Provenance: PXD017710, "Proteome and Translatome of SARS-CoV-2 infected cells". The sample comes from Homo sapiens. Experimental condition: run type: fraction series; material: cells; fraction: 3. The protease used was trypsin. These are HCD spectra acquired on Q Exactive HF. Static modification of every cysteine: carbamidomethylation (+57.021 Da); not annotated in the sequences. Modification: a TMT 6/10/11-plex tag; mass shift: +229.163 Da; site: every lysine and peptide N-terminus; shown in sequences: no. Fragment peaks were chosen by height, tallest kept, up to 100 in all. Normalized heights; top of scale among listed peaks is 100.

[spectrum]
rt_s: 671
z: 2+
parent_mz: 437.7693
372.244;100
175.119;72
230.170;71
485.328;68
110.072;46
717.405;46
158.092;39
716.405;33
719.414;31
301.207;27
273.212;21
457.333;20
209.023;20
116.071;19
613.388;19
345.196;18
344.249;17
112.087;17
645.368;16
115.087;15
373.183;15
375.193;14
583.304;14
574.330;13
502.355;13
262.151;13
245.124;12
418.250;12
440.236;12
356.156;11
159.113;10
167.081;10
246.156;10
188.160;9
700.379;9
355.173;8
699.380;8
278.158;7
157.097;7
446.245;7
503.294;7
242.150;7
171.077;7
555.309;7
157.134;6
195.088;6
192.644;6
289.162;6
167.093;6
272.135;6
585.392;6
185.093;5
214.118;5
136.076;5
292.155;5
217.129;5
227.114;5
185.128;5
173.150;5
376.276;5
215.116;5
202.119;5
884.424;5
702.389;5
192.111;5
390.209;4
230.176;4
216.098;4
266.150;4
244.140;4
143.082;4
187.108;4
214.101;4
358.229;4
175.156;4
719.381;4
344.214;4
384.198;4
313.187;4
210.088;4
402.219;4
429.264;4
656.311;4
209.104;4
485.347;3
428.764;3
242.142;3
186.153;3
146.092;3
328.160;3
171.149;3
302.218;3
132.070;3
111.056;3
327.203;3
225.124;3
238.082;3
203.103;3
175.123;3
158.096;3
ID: AALAGSR
Conf.: 90%
Mods: only the fixed ones | Molecular formula: C34[13C]4H68N11[15N]O11 | Monoisotopic mass: 873.5235 Da | Precursor mass error: +0.6 ppm | Share of listed intensity explained: 48% | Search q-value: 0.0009
Peaks accounted for: 112.087 [immonium R-NH3] | 158.092 [y1-NH3] | 175.119 [y1] | 216.098 [AGS internal] | 230.170 [intact tag] | 242.150 [LAG internal] | 244.140 [y2-H2O] | 245.124 [y2-NH3] | 262.151 [y2] | 273.212 [a1] | 301.207 [b1] | 313.187 [ALAG internal] | 344.249 [a2] | 372.244 [b2] | 373.183 [y4-NH3] | 390.209 [y4] | 428.764 [parent-H2O^2+] | 429.264 [parent-H2O^2+ M+1] | 457.333 [a3] | 485.328 [b3] | 503.294 [y5] | 574.330 [y6] | 585.392 [a5] | 613.388 [b5]